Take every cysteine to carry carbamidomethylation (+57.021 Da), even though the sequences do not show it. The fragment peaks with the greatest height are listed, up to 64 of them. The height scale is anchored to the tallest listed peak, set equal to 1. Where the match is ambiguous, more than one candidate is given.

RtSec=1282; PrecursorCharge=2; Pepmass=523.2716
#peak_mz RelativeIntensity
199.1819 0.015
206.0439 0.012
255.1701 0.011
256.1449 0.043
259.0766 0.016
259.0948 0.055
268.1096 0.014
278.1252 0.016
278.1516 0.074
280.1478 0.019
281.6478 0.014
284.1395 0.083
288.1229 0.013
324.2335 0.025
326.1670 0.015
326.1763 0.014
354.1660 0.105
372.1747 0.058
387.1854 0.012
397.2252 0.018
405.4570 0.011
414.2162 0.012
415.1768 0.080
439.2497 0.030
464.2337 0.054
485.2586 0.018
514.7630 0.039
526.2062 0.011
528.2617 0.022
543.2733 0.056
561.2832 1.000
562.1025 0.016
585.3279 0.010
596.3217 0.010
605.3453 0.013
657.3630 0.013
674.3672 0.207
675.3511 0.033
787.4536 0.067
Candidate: EELIPWMK
Conf.: 60%
Other candidates: EELLPWMK, 35%
The sequence fits with Ile and with Leu.
Neutral mass: 1044.529 Da
Ion assignments for the first candidate:
int(PW-CO)	256.1449
b2	259.0948
y2	278.1516
int(PW)	284.1395
b3-H2O	354.1660
b3	372.1747
int(IPW)	397.2252
int(PWM)	415.1768
y3	464.2337
b4	485.2586
prec-NH3++	514.7630
int(IPWM)	528.2617
y4-H2O	543.2733
y4	561.2832
y5	674.3672
y6	787.4536

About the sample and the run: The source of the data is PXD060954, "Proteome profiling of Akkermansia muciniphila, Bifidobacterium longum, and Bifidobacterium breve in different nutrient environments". Organism: Akkermansia muciniphila ATCC BAA-835. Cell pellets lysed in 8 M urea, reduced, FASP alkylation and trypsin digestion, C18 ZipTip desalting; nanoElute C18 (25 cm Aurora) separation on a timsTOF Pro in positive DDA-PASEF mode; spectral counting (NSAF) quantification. Recorded for this sample: strain: ATCC BAA-835; treatment: monoculture; medium: BHI base medium; material: cell pellet; time: 24 h. The protease here was trypsin. Data acquired on timsTOF Pro.